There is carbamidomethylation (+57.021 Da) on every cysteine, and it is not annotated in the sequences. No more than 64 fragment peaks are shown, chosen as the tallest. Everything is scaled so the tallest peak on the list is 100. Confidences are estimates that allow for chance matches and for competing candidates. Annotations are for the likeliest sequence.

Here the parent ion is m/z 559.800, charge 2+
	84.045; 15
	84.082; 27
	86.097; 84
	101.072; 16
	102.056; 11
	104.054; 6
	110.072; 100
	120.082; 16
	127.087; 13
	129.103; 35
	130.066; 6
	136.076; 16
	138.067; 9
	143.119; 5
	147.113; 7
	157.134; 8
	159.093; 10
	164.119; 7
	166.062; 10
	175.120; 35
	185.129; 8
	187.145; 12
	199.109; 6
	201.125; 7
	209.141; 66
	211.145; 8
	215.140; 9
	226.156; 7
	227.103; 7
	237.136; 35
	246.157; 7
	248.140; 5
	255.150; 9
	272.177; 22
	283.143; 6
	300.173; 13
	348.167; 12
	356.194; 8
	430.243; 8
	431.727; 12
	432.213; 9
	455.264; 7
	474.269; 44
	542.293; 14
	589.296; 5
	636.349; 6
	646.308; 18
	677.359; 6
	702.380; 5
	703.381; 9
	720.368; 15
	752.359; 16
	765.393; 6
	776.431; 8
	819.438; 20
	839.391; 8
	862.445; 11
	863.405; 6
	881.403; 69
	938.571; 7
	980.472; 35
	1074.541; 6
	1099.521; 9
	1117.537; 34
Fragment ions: nothing assigned
Best candidate: no reliable match
Measured neutral mass: 1117.585 Da

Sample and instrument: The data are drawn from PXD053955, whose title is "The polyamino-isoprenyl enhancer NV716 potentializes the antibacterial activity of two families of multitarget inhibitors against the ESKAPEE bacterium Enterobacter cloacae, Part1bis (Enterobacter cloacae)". organism=Enterobacter cloacae. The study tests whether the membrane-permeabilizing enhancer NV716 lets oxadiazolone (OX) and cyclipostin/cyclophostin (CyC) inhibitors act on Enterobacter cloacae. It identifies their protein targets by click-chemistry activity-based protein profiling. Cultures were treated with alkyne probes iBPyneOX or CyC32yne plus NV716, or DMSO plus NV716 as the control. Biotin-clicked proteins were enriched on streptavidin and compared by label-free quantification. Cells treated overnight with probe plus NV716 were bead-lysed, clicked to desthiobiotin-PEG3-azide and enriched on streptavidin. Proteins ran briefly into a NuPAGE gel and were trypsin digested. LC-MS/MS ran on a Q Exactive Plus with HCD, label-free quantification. Sample conditions: strain: ATCC 23355; material: cell lysate; extract: streptavidin enrichment of click-labelled proteins. The protein sample was treated with trypsin for digestion. Spectra were acquired on Q Exactive Plus. Processing: isotope clusters collapsed and converted to charge 1; other peaks left as measured.